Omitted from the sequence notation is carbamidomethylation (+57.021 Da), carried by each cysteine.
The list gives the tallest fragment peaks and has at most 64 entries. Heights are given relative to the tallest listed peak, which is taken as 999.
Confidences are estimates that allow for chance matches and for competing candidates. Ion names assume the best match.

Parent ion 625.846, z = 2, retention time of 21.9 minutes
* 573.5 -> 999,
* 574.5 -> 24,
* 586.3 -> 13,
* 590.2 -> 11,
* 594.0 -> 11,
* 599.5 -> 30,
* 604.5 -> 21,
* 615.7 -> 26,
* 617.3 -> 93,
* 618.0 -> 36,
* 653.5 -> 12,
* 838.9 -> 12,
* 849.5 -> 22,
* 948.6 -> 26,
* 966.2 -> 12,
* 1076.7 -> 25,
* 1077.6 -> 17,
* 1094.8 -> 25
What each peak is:
* 599.5 = b5
* 617.3 = precursor-H2O^2+
* 849.5 = b7
* 1094.8 = y9
Leading candidate: RETLVSYVQR
Confidence: very likely
Modifications: none
Theoretical neutral mass: 1249.6779 Da
Intensity explained: 12%
Bonds covered: 3 of 9
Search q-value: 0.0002
Protein: Ribonuclease Y (rny, A0ABT5UV70)
Position in protein: 429-438
Species: Eubacterium limosum
Precursor neutral mass: 1249.677 Da
Residues the ladder does not order: E2-V5, S6-Y7, V8-R10

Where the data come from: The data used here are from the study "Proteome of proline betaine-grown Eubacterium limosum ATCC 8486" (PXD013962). Sample source (organism): Eubacterium limosum. Conditions of this sample: strain: ATCC 8486; material: cells; medium: defined medium with 50 mM proline betaine; treatment: growth substrate proline betaine. Proteins were digested with trypsin. Spectra were acquired on Orbitrap Fusion. Fragment m/z values are accurate only to about 0.5.